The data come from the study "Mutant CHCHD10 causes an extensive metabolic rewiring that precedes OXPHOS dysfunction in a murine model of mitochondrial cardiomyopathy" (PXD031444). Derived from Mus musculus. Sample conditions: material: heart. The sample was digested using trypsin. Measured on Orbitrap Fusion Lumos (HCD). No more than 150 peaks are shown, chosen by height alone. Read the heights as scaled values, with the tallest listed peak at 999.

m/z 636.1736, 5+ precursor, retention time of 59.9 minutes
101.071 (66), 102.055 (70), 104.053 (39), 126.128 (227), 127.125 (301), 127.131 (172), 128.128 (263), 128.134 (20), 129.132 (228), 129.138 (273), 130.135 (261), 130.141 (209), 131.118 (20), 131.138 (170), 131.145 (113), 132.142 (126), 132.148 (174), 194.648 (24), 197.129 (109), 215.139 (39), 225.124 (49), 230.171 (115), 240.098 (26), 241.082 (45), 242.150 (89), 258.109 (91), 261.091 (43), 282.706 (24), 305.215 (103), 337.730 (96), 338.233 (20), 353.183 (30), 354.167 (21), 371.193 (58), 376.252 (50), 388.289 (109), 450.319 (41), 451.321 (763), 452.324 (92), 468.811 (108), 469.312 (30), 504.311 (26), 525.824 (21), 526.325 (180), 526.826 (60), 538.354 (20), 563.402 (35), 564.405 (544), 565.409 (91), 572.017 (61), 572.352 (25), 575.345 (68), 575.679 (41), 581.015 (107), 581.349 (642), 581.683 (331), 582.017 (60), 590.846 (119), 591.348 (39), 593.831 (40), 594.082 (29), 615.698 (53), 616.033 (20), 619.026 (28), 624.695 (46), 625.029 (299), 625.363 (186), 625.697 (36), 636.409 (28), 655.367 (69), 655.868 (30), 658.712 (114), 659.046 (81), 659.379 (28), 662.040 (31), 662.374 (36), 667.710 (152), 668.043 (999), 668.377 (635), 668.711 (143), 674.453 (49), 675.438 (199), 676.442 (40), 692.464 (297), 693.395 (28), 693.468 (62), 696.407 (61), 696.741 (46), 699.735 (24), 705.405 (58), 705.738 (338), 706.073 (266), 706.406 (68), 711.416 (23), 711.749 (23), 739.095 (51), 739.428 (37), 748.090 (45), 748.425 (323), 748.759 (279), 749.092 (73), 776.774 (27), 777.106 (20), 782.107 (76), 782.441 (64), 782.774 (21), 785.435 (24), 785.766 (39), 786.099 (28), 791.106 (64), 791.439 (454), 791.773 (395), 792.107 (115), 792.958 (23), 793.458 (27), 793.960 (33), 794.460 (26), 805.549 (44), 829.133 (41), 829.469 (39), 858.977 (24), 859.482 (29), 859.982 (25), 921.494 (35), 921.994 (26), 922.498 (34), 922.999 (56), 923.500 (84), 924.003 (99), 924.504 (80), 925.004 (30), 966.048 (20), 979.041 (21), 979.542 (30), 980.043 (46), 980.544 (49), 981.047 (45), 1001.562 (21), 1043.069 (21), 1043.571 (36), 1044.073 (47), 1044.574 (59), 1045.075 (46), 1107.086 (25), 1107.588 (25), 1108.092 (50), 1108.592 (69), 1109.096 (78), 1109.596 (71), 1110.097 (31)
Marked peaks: 451.321 -> y1 | 564.405 -> y2 | 282.706 -> y2 2+ | 692.464 -> y3 | 805.549 -> y4 | 376.252 -> b1 | 504.311 -> b2 | 468.811 -> b3 2+ | 526.325 -> b4 2+ | 590.846 -> b5 2+ | 655.367 -> b6 2+ | 581.349 -> b7 3+ | 625.029 -> b8 3+ | 1001.562 -> b9 2+ | 668.043 -> b9 3+ | 705.738 -> b10 3+ | 748.425 -> b11 3+ | 791.439 -> b12 3+ | 829.133 -> b13 3+ | 674.453 -> y3-H2O | 675.438 -> y3-NH3 | 240.098 -> internal QE-H2O | 242.150 -> internal IQ | 258.109 -> internal QE | 261.091 -> internal ME | 353.183 -> internal EIQ-H2O | 371.193 -> internal EIQ | 693.395 -> internal EK(tmtpro)M | 101.071 -> imm(Q) | 102.055 -> imm(E) | 104.053 -> imm(M) | 305.215 -> whole tag | 126.128 -> reporter ion | 127.125 -> reporter ion | 127.131 -> reporter ion | 128.128 -> reporter ion | 128.134 -> reporter ion | 129.132 -> reporter ion | 129.138 -> reporter ion | 130.135 -> reporter ion | 130.141 -> reporter ion | 131.138 -> reporter ion | 131.145 -> reporter ion | 132.142 -> reporter ion | 132.148 -> reporter ion | 452.324 -> y1 M+1 | 469.312 -> b3 2+ M+1 | 526.826 -> b4 2+ M+1 | 565.409 -> y2 M+1 | 581.683 -> b7 3+ M+1 | 582.017 -> b7 3+ M+2 | 591.348 -> b5 2+ M+1 | 625.363 -> b8 3+ M+1 | 625.697 -> b8 3+ M+2 | 655.868 -> b6 2+ M+1 | 668.377 -> b9 3+ M+1 | 668.711 -> b9 3+ M+2 | 676.442 -> y3-NH3 M+1 | 693.468 -> y3 M+1 | 706.073 -> b10 3+ M+1 | 706.406 -> b10 3+ M+2 | 748.759 -> b11 3+ M+1 | 749.092 -> b11 3+ M+2 | 791.773 -> b12 3+ M+1 | 792.107 -> b12 3+ M+2 | 829.469 -> b13 3+ M+1
Potential peptides:
1) (tmtpro)-AQK(tmtpro)DEEK(tmtpro)MEIQEIQLK(tmtpro) - firm, 99%
Molecular formula: C115[13C]28H242N26[15N]8O42S
Monoisotopic mass: 3175.8269 Da
Mass error: +1.5 ppm
Bonds covered: 15 of 15
Protein: Tropomyosin alpha-1 chain (Tpm1, P58771)
Residues: 134-149
Observed mass: 3175.832 Da
Residues whose order the peaks leave open: none